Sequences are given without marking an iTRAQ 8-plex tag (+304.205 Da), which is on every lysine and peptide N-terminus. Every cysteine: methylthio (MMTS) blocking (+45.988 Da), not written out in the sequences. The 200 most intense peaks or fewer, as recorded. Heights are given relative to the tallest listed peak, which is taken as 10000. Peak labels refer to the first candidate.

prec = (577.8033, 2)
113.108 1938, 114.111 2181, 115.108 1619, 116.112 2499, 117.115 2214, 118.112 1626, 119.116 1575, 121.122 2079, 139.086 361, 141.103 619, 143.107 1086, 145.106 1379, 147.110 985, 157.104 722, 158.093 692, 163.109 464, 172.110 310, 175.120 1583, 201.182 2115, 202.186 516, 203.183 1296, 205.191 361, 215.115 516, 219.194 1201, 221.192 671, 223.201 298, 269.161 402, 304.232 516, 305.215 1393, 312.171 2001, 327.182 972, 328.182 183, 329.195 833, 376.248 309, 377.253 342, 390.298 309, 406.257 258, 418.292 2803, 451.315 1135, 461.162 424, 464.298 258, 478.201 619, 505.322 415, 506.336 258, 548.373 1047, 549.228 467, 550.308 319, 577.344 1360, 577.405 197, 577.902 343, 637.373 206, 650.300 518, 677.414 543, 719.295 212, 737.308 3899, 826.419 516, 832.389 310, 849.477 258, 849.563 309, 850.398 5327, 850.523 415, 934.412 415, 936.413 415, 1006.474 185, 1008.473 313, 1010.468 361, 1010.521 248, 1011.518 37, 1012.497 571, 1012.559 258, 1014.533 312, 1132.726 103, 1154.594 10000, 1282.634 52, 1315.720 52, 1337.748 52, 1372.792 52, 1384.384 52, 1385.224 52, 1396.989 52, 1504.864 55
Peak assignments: y1 +R = 175.120; y3 +PG = 329.195; y5 +AC = 549.228; y7 +ST = 737.308; b1 +L = 418.292; b2 +S = 505.322; b4 +TA = 677.414; b5 +C = 826.419; y1-NH3 = 158.093; y2-NH3 = 215.115; y3-NH3 = 312.171; y4-NH3 = 461.162; y7-H2O = 719.295; a1 = 390.298; precursor = 1154.594; whole tag = 305.215; tag reporter = 113.108; tag reporter = 114.111; tag reporter = 115.108; tag reporter = 116.112; tag reporter = 117.115; tag reporter = 118.112; tag reporter = 119.116; tag reporter = 121.122
Shortlist:
1. LSTACPGR [0.99]
PTMs: only the fixed ones
Elemental formula: C40[13C]7H83N14[15N]O14S2
Calculated monoisotopic mass: 1153.5891 Da
Explained intensity: 57%
Bond coverage: 6 of 7
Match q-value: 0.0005
From protein: Exportin-2 (CSE1L, P55060)
Protein positions: 935-942

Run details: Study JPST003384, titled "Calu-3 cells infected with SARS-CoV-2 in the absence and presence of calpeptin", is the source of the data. Sample source (organism): Homo sapiens. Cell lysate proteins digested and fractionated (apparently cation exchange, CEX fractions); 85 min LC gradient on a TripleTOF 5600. Sample details: strain: Calu-3; material: cells. Enzyme: trypsin. Acquisition instrument: TripleTOF 5600.